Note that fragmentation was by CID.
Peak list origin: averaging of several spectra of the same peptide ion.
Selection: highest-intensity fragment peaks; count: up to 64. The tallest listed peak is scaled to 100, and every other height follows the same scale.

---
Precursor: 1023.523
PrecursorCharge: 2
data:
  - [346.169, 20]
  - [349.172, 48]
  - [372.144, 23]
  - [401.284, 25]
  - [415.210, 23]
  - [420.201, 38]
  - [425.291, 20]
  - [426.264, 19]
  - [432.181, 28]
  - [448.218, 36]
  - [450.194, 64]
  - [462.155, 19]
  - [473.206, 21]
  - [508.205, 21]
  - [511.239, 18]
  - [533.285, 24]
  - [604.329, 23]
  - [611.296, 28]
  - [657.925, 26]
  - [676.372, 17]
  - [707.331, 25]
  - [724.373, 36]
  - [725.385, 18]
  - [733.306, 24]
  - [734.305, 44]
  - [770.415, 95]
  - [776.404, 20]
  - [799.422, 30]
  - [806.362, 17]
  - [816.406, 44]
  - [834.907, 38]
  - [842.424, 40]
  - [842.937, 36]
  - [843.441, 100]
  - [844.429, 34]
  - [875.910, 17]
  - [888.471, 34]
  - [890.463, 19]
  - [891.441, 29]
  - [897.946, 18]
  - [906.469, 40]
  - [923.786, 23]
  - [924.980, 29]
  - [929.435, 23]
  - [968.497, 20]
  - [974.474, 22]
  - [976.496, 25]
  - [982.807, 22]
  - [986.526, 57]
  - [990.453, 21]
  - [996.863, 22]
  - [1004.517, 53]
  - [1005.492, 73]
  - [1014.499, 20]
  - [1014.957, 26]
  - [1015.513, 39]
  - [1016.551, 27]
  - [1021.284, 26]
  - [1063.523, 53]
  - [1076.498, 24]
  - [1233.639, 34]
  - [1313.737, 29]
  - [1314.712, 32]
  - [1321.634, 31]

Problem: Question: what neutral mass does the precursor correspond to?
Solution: From (m/z − 1.00728) × 2 we get 2045.031 Da.

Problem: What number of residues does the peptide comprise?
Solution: Number of residues: 20.

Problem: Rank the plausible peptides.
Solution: SFQSGPEPVLLDATAIASDK (99%)

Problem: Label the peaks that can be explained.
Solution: 349.172 [y3], 420.201 [y4], 432.181 [b4-H2O], 450.194 [b4], 533.285 [y5], 604.329 [y6], 733.306 [b7], 770.415 [y15++], 776.404 [y8], 842.424 [y17++], 842.937 [y17++ isotope], 891.441 [y9], 897.946 [y18-NH3++], 906.469 [y18++], 929.435 [b9], 986.526 [y10-H2O], 1004.517 [y10], 1014.499 [p-H2O++], 1313.737 [y13]